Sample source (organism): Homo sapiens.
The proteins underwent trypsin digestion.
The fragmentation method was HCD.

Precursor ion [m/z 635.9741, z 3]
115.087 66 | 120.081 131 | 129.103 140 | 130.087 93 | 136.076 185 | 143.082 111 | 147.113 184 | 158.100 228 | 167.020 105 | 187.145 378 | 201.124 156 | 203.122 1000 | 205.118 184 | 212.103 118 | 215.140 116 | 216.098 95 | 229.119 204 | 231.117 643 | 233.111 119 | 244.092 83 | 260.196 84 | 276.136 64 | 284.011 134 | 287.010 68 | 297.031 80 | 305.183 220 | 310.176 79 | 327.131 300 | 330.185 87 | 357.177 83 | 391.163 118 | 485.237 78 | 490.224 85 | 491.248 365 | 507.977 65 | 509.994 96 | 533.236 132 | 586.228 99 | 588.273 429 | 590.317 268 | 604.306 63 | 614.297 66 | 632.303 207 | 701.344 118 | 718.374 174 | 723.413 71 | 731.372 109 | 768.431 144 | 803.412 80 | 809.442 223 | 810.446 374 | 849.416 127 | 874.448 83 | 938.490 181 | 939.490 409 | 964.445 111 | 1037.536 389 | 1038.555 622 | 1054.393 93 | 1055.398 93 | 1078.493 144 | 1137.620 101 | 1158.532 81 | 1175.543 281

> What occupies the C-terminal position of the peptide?
Lysine [K].

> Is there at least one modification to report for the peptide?
Yes, list deamidation on Q16.

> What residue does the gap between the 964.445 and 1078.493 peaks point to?
With a residue mass of 114.043, asparagine (N) matches the gap of 114.048.

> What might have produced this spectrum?
AAVDAGFVPNDMQVGQ[Deamidated]TGK (prob. 0.99)

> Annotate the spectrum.
115.087 → a2
120.081 → imm. F
129.103 → y1-H2O
130.087 → y1-NH3
143.082 → b2
147.113 → y1
244.092 → internal-DAG
276.136 → internal-AGF
305.183 → y3
327.131 → internal-PND
357.177 → b4
391.163 → internal-DAGF
485.237 → b6
491.248 → y5
586.228 → internal-PNDMQ
588.273 → y11^2
590.317 → y6
614.297 → b7-H2O
632.303 → b7
701.344 → y7-NH3
718.374 → y7
731.372 → b8
849.416 → y8
964.445 → y9
1078.493 → y10
1175.543 → y11

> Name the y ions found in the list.
y1, y3, y5, y6, y7, y8, y9, y10 and y11.

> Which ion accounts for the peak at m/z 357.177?
The signal at m/z 357.177 corresponds to b4, namely the first 4 residues (AAVD), charge 1+.

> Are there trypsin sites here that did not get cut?
No, none.

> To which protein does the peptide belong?
Electron transfer flavoprotein subunit alpha, mitochondrial (ETFA, P13804), residues 250 to 268.